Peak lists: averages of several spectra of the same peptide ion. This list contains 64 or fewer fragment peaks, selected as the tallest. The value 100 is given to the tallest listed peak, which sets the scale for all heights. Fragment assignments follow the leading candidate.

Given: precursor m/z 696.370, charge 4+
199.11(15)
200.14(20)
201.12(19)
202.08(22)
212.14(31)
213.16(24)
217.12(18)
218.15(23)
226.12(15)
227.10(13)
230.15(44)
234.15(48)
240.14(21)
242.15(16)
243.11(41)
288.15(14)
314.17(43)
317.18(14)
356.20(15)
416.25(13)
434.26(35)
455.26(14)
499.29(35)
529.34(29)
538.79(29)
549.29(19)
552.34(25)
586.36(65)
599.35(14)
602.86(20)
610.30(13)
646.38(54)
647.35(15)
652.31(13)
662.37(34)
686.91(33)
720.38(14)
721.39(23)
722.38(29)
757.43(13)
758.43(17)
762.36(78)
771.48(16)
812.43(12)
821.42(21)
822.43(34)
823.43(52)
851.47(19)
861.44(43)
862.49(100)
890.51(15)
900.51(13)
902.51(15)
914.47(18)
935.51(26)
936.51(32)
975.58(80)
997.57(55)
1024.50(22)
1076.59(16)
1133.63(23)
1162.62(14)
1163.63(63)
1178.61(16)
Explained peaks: 200.14 = y2-18, 201.12 = y2-17, 218.15 = y2, 288.15 = b2, 314.17 = int(VDV), 499.29 = y10^2, 586.36 = y6, 762.36 = b6, 771.48 = y8, 861.44 = b7, 900.51 = y9, 997.57 = y10, 1024.50 = b8
Likeliest peptide: MRYPVDVYTGKIQAYPEGKPSAIAK
How sure: 0.90
Explained intensity: 25%; Backbone bonds with an ion: 9 of 24; From protein: Protein YiiM (yiiM, P32157); Location: 1-25; Order not fixed by the main ion series: M1-R2, Y3-D6, T9-Y15, G18-K19, P20-I23, A24-K25

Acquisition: The biological source of the sample is Escherichia coli. Fragmentation: HCD.